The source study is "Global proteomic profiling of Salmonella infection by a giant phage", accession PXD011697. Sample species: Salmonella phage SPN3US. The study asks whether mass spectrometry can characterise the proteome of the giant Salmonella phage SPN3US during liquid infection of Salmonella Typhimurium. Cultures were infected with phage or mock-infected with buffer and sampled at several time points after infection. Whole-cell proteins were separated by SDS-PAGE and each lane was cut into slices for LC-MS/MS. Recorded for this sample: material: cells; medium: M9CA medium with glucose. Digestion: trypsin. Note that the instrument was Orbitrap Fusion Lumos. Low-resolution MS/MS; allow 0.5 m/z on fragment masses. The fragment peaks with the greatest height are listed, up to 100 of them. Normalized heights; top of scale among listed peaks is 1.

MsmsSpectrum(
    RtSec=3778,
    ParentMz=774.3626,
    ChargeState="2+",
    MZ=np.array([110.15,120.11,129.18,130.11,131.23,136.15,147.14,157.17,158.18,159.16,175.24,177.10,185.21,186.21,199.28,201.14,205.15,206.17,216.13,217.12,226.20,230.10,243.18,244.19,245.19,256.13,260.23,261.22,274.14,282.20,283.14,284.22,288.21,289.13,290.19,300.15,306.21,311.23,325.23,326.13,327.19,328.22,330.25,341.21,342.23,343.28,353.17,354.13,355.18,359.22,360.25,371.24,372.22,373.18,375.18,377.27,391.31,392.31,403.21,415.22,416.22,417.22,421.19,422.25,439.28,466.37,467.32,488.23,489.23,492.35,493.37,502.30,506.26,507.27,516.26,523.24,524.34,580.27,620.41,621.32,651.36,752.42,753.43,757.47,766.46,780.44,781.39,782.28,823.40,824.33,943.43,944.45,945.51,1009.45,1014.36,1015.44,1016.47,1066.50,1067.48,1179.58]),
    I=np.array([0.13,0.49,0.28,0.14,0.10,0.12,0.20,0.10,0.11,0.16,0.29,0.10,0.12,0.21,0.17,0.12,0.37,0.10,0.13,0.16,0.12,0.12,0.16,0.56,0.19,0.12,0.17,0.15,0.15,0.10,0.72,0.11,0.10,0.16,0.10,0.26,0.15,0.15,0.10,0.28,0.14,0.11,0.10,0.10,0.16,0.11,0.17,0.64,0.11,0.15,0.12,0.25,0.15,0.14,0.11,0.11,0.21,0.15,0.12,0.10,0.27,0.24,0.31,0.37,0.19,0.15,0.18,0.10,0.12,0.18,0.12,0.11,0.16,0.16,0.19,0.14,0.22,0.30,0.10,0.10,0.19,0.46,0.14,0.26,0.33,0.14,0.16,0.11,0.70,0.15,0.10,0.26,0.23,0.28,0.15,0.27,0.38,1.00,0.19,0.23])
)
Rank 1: FGTDIAYC[+57.0215]QTFPK (confidence 90%)
Mods: carbamidomethylation on C8; Monoisotopic mass: 1546.7126 Da; Precursor error: -1.3 ppm; Bonds covered: 11 of 12; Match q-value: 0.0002; Source protein: Uncharacterized protein (SPN3US_0236, G5DEX9)
Peak assignments:
m/z 129.18: y1-H2O
m/z 136.15: immonium Y
m/z 147.14: y1
m/z 177.10: a2
m/z 205.15: b2
m/z 226.20: y2-H2O
m/z 244.19: y2
m/z 288.21: b3-H2O
m/z 306.21: b3
m/z 391.31: y3
m/z 403.21: b4-H2O
m/z 421.19: b4
m/z 492.35: y4
m/z 506.26: a5
m/z 516.26: b5-H2O
m/z 620.41: y5
m/z 780.44: y6
m/z 943.43: y7
m/z 1014.36: y8